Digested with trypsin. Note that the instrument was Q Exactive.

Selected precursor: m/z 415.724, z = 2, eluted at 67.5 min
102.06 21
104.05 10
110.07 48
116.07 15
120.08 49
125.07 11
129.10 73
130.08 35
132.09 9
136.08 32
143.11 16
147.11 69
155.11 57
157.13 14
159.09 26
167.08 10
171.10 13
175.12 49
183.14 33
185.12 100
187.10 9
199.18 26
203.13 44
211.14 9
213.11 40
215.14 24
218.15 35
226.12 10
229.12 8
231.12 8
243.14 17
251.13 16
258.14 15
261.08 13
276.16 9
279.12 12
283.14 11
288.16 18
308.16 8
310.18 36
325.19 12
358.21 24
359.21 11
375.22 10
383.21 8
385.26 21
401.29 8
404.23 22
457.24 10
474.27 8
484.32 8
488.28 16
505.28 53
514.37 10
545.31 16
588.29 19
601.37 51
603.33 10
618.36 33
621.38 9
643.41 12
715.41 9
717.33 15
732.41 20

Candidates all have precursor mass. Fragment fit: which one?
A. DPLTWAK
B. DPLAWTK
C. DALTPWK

DPLTWAK (A).

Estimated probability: 0.99
Peaks accounted for:
ion	m/z
y1	147.11
y4	505.28
y2	218.15
y5	618.36
imm(W)	159.09
y6 2+	358.21
y3	404.23
y6	715.41
b3-H2O	308.16